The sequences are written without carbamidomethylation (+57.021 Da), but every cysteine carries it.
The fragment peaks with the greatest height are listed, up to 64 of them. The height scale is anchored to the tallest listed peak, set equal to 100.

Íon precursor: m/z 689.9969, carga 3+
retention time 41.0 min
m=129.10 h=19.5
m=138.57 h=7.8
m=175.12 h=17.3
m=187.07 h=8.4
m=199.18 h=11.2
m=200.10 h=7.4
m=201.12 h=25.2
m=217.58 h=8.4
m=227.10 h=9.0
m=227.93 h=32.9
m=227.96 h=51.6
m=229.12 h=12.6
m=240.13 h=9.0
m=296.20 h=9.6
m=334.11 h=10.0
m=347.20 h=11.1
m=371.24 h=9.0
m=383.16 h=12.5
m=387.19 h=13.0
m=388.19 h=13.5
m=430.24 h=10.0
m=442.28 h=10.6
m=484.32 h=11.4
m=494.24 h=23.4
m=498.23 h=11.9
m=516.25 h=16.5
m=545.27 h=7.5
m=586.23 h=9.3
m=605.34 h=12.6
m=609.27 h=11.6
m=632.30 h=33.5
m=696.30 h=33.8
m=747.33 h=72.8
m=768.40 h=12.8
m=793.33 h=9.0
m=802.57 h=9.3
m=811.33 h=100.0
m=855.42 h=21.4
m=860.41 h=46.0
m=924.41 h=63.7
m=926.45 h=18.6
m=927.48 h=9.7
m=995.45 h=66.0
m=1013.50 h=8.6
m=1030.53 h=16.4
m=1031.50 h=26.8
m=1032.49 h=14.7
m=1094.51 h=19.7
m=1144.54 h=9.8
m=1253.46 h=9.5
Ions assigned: 175.12 is y(1); 347.20 is y(3); 494.24 is y(4); 609.27 is y(5); 696.30 is y(6); 811.33 is y(7); 924.41 is y(8); 1094.51 is y(10); 201.12 is b(2); 430.24 is y(4)-CH4SO; 545.27 is y(5)-CH4SO; 632.30 is y(6)-CH4SO; 747.33 is y(7)-CH4SO; 860.41 is y(8)-CH4SO; 296.20 is b(3)-H2O; 187.07 is internal DA; 200.10 is internal AQ; 229.12 is internal ID; 334.11 is internal DAM(ox)
Suggested sequence: LSLQDAM(ox)AQGLIDSDM(ox)ATR
Posterior probability: 0.99
PTMs: oxidation on M7 and oxidation on M16
Elemental formula: C83H142N24O33S2
Theoretical neutral mass: 2066.9613 Da
Mass error: +3.7 ppm
Share of listed intensity explained: 51%
Bond coverage: 9 of 18
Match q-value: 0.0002

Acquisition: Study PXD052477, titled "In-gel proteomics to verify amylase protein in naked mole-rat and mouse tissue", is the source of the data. Organisms in this study: Mus musculus and Heterocephalus glaber. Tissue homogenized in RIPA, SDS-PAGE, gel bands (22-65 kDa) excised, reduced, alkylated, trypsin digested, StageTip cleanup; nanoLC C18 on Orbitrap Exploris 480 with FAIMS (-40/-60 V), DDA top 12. Sample conditions: extract: in-gel tryptic digest. Proteolysis: trypsin. Fragmentation: HCD; instrument: Orbitrap Exploris 480.